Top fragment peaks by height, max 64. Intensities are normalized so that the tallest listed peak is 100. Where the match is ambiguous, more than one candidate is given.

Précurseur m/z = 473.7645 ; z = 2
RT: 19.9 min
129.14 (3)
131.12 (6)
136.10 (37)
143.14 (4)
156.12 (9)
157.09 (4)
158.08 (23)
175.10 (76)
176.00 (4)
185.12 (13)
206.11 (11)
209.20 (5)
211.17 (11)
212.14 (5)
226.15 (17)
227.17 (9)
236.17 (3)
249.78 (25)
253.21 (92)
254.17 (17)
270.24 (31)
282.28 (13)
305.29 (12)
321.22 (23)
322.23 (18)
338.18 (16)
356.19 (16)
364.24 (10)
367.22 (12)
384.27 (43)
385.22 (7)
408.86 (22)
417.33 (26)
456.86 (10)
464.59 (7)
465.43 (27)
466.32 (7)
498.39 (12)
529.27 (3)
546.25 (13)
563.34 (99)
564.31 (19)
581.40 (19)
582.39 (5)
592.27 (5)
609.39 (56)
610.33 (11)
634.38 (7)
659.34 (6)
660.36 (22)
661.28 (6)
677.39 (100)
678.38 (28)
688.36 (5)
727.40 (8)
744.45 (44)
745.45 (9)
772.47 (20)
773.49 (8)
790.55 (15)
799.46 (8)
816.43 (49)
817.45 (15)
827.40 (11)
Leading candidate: IRNPQYR [0.99]
Mods: none; Molecular formula: C41H67N15O11; Monoisotopic mass: 945.5144 Da; Error: -0.0 ppm; Intensity explained: 68%; Order not fixed by the main ion series: none
Matched peaks: y5 = 677.39, y4 = 563.34, b2-NH3 = 253.21, y1 = 175.10, b5 = 609.39, y6-NH3 = 816.43, b3 = 384.27, imm. Y = 136.10, b2 = 270.24, y5 13C = 678.38, y6²⁺ = 417.33, y2-NH3 = 321.22, y5-NH3 = 660.36, b6 = 772.47, y4 13C = 564.31, a5 = 581.40, y2 = 338.18, a3 = 356.19, y6-NH3 13C = 817.45, y4²⁺ = 282.28, b3-NH3 = 367.22, b5 13C = 610.33, b6 13C = 773.49, b3 13C = 385.22, y3 = 466.32, y5-NH3 13C = 661.28, y5-H2O = 659.34, b5-NH3 = 592.27

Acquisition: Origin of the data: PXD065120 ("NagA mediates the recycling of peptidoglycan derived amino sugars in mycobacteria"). Sample species: Mycolicibacterium smegmatis. The enzyme used for digestion was trypsin. Instrument of acquisition: Orbitrap Fusion. Fragment tolerance: 0.5 m/z.